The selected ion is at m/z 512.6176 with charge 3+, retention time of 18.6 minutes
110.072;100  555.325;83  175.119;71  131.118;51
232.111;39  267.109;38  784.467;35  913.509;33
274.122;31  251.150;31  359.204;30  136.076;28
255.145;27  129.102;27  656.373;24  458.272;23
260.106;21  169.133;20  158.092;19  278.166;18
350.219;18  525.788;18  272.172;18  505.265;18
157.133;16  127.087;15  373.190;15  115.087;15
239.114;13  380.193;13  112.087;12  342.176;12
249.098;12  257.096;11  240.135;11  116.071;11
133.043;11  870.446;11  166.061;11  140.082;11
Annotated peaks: 175.119 -> y1, 272.172 -> y2, 359.204 -> y3, 458.272 -> y4, 555.325 -> y5, 278.166 -> y5(2+), 656.373 -> y6, 784.467 -> y7, 913.509 -> y8, 525.788 -> y9(2+), 274.122 -> b2, 373.190 -> b3, 158.092 -> y1-NH3, 255.145 -> y2-NH3, 342.176 -> y3-NH3, 232.111 -> int C[Carbamidomethyl]V-CO, 239.114 -> int HE-CO, 249.098 -> int HE-H2O, 251.150 -> int LH, 260.106 -> int C[Carbamidomethyl]V, 267.109 -> int HE, 350.219 -> int VLH, 380.193 -> int LHE, 110.072 -> H immonium, 112.087 -> R-NH3 immonium, 133.043 -> C(cam) immonium
Leading candidate: LC[Carbamidomethyl]VLHEKTPVSPR (0.99)
Calculated monoisotopic mass: 1534.8290 Da
Matched intensity: 75%
Bond coverage: 11 of 12
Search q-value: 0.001
Measured neutral mass: 1534.831 Da
Stretches of unproven order: L1-C2

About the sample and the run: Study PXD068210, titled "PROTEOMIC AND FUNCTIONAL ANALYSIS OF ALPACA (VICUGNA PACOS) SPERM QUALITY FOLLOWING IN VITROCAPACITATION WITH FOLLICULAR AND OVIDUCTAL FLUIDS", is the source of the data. The biological source of the sample is Vicugna pacos. The study asks how follicular fluid and oviductal fluid from the peri-ovulatory female tract shape alpaca sperm capacitation. Pooled sperm were incubated in Fert-TALP alone or with 20% follicular or oviductal fluid, and sperm function and proteomes were compared. The fluids themselves were also profiled. The runs here are duplicate injections of pooled follicular fluid. Sample conditions: material: follicular fluid; time: preovulatory (7-9 mm follicles). The protein sample was treated with trypsin for digestion. For these measurements the instrument was Q Exactive and fragmentation was done by HCD.